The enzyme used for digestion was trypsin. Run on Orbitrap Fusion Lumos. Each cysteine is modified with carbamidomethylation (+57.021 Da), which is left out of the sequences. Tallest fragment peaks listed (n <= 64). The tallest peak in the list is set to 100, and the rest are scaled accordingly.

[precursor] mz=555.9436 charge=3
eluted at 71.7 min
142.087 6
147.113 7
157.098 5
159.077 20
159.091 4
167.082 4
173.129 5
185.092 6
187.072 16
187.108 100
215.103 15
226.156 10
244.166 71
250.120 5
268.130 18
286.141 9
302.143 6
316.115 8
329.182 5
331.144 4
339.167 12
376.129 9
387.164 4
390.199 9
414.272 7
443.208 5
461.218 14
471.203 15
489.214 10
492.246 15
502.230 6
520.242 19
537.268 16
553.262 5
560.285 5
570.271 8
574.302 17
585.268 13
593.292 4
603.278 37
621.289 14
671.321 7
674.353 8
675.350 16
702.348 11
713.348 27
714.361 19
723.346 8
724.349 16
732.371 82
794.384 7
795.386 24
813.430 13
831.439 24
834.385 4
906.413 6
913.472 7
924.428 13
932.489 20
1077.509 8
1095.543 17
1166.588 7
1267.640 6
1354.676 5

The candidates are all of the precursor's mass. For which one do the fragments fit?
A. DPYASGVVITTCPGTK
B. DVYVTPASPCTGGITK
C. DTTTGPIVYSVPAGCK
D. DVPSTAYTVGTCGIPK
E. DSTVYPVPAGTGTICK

Answer: D (DVPSTAYTVGTCGIPK).

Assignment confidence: 0.99
Annotated peaks:
y1 147.113
int(VG) 157.098
int(GT) 159.077
int(PS-H2O) 167.082
int(PS) 185.092
a2 187.108
b2 215.103
y2-H2O 226.156
y2 244.166
int(PST-H2O) 268.130
int(PST) 286.141
int(CGI) 331.144
int(GTCG) 376.129
y4 414.272
int(PSTAY) 520.242
b6-H2O 553.262
y5 574.302
int(PSTAYT) 621.289
y6 675.350
y7-H2O 714.361
y7 732.371
y8-H2O 813.430
y8 831.439
y9 932.489
y10 1095.543
y11 1166.588
y12 1267.640
y13 1354.676